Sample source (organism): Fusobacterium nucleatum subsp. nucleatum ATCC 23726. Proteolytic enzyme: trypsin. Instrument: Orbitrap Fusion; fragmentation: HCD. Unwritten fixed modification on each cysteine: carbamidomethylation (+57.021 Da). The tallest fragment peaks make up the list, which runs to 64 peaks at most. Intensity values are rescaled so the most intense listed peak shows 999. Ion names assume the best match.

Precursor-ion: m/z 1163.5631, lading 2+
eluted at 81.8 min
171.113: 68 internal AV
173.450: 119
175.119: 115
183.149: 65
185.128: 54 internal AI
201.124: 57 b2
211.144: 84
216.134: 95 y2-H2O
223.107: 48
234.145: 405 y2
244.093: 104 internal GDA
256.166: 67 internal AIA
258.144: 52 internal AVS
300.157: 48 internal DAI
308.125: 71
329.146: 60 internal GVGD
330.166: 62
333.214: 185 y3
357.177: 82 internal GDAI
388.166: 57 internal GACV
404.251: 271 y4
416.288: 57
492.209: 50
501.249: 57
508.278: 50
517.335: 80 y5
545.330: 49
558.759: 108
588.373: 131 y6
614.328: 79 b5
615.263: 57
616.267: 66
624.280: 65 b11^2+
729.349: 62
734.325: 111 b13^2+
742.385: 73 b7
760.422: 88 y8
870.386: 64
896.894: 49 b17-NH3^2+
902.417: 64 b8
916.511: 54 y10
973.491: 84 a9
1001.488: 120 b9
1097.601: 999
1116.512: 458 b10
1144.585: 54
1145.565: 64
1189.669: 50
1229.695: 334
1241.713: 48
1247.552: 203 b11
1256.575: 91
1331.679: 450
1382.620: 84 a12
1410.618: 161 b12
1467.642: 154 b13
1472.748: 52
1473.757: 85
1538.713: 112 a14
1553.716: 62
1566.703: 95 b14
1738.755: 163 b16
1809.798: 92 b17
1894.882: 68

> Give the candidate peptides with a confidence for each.
1. SLREQGACVDMYGVGDAIAVSK (99%)

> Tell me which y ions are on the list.
y2, y3, y4, y5, y6, y8 and y10.

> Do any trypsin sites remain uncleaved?
1 missed: after R3.